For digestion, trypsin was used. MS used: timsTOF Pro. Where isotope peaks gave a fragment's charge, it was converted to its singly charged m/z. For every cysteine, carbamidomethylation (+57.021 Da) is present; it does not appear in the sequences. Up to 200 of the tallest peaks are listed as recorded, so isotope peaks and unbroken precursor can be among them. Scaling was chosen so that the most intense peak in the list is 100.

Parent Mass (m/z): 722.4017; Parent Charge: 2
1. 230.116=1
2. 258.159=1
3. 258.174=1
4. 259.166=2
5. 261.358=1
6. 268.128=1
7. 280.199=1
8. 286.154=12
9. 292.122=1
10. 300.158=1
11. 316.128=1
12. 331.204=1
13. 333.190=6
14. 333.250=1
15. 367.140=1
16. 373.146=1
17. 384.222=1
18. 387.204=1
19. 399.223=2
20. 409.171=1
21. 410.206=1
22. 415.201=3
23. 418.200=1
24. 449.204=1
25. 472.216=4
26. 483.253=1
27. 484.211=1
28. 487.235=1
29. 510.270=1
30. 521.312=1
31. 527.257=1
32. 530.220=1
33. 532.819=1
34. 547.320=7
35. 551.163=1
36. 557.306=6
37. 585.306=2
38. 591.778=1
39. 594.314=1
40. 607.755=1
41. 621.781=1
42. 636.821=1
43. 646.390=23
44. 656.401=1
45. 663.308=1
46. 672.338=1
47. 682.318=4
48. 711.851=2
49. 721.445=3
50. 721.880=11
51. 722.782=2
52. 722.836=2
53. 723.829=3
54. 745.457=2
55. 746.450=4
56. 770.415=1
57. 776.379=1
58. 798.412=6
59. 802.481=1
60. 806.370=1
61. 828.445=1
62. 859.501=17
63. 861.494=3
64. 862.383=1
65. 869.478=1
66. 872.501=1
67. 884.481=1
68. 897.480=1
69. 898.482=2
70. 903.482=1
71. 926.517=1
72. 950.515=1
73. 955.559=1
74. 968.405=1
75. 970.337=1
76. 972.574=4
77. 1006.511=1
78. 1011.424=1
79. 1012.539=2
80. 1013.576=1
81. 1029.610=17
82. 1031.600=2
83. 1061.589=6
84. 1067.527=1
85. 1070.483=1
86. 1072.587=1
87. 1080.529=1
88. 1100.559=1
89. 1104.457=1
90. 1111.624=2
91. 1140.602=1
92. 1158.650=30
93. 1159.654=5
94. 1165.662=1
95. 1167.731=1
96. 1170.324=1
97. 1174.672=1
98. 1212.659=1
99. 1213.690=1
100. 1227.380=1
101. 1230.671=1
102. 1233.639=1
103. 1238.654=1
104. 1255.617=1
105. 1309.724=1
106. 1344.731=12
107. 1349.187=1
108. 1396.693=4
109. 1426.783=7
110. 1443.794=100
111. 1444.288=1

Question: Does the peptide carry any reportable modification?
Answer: Yes, list hydroxyisobutyrylation on K9.

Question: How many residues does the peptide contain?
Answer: 12 amino acid residues.

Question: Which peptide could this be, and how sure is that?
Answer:
1. VWEGLNVVK(hib)TGR | 0.90

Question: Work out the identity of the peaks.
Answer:
- y3, 333.190
- y4, 547.320
- y5, 646.390
- y6, 745.457
- y7, 859.501
- y8, 972.574
- y9, 1029.610
- y10, 1158.650
- y11, 1344.731
- b2, 286.154
- b3, 415.201
- b4, 472.216
- b5, 585.306
- b7, 798.412
- b8, 897.480
- b9, 1111.624
- b10, 1212.659
- y8-NH3, 955.559
- b6-NH3, 682.318
- a2, 258.159
- a3, 387.204
- a5, 557.306
- prec, 1443.794
- internal EGL, 300.158
- internal WE, 316.128
- internal GLNV, 384.222
- y10 isotope, 1159.654

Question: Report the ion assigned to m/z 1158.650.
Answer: The ion at m/z 1158.650 is y10, corresponding to the last 10 residues (EGLNVVKTGR), charge 1+.